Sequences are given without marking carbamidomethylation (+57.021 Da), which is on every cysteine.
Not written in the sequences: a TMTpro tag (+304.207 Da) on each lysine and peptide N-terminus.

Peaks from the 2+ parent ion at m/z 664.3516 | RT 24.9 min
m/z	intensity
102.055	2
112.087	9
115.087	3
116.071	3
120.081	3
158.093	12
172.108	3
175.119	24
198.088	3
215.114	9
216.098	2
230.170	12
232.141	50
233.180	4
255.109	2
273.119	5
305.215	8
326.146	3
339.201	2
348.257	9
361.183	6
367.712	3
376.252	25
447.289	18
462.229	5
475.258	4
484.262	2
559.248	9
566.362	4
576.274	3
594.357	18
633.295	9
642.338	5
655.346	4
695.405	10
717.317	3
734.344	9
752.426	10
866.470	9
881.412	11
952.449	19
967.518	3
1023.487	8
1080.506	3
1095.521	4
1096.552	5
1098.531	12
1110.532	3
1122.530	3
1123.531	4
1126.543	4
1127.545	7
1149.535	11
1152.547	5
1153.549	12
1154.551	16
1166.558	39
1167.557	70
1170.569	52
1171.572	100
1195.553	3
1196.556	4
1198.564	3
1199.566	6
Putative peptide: AAFTGNTEGR [confident]
Mods: only the fixed ones; Elemental formula: C50[13C]7H91N15[15N]2O19; Calculated mass: 1326.6853 Da; Explained intensity: 43%; Backbone bonds with an ion: 9 of 9; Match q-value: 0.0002; From protein: Nucleoprotein (NP, A0A3G2CFP0); Location: 428-437; Species: Influenza A; Stretches of unproven order: none
Annotation:
232.141 y2
376.252 b1
175.119 y1
952.449 y9
594.357 b3
447.289 b2
158.093 y1-NH3
881.412 y8
695.405 b4
752.426 b5
633.295 y6
348.257 a1
734.344 y7
866.470 b6
215.114 y2-NH3
559.248 y5-NH3
112.087 Imm-R-NH3
305.215 intact tag
361.183 y3
462.229 y4
1096.552 b8
273.119 int. TGN
566.362 a3
655.346 precursor-H2O²⁺
576.274 y5
967.518 b7
120.081 Imm-F
717.317 y7-NH3
255.109 int. TGN-H2O
102.055 Imm-E

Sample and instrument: Sample conditions: organism: Homo sapiens; influenza A virus; strain: A549; material: cells; fraction: F13. The sample was digested using trypsin. Frag. method: HCD.